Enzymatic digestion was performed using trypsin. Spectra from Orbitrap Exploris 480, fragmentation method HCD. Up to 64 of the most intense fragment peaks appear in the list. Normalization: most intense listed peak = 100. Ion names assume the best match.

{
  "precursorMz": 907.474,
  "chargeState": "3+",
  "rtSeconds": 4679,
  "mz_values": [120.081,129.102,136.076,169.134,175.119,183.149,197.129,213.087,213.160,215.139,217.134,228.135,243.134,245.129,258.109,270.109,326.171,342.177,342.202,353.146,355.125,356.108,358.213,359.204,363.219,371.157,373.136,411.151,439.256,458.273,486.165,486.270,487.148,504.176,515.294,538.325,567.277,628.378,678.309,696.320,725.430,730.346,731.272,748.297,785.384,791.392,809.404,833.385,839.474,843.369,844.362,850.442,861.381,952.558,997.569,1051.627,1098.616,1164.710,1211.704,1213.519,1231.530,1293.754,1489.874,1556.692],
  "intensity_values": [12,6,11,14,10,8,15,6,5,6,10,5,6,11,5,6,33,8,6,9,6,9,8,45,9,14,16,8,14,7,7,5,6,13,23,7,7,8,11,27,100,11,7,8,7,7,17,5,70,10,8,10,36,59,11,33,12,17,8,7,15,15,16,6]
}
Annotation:
F immonium: 120.081
int. PV-CO: 169.134
y1+: 175.119
int. PV: 197.129
int. PD: 213.087
int. IV: 213.160
int. EI-CO: 215.139
int. PF-CO: 217.134
int. LN: 228.135
int. EI: 243.134
int. PF: 245.129
b2+: 258.109
int. PDG: 270.109
int. LPD: 326.171
y3-NH3+: 342.177
int. VEI: 342.202
b3-H2O+: 355.125
b3-NH3+: 356.108
int. PFL: 358.213
y3+: 359.204
y7++: 363.219
int. PDGT: 371.157
b3+: 373.136
int. PVEI: 439.256
y4+: 458.273
b4-H2O+: 486.165
b4-NH3+: 487.148
b4+: 504.176
y5+: 515.294
int. PVEIV: 538.325
int. PDGTPV: 567.277
y6+: 628.378
y7+: 725.430
b6-NH3+: 731.272
b6+: 748.297
a7+: 833.385
y8+: 839.474
b7-H2O+: 843.369
b7-NH3+: 844.362
b7+: 861.381
y9+: 952.558
y10+: 1051.627
y11+: 1164.710
b11-H2O+: 1213.519
b11+: 1231.530
y12+: 1293.754
y14+: 1489.874
b14+: 1556.692
Proposed sequence: QEDMPFLPDGTPVEIVLNPLGVPSR, probability 0.99
Modifications: none; Share of listed intensity explained: 82%; Stretches of unproven order: Q1-E2, P5-F6, P8-T11, P12-V13, P23-S24